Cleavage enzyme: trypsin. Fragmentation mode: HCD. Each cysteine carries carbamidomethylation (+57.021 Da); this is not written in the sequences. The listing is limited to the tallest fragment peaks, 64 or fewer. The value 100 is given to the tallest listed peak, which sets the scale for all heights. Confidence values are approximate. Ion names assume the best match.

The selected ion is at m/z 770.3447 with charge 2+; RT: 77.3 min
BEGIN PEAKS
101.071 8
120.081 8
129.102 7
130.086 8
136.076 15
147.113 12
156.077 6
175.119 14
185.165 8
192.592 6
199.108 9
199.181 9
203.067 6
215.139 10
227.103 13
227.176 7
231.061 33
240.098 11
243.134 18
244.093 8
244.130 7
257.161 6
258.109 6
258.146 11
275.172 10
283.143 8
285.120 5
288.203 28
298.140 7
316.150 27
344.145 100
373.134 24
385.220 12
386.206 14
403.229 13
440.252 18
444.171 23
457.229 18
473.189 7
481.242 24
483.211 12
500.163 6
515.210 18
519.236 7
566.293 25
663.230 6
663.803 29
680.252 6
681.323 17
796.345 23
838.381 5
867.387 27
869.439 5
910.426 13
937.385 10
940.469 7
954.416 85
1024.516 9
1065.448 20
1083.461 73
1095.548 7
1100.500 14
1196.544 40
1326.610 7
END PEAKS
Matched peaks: 147.113: y1, 275.172: y2, 403.229: y3, 566.293: y4, 681.323: y5, 796.345: y6, 867.387: y7, 954.416: y8, 1083.461: y9, 1196.544: y10, 231.061: b2, 344.145: b3, 457.229: b4, 129.102: y1-H2O, 130.086: y1-NH3, 257.161: y2-H2O, 258.146: y2-NH3, 385.220: y3-H2O, 386.206: y3-NH3, 937.385: y8-NH3, 1065.448: y9-H2O, 203.067: a2, 316.150: a3, 199.181: int IL-CO, 215.139: int LE-CO, 227.176: int IL, 243.134: int LE, 101.071: Q immonium, 136.076: Y immonium
Rank 1: DDILESADDYQQK - firm
Chemical formula: C64H98N16O28
Precursor error: +0.8 ppm
Matched intensity: 63%
Stretches of unproven order: none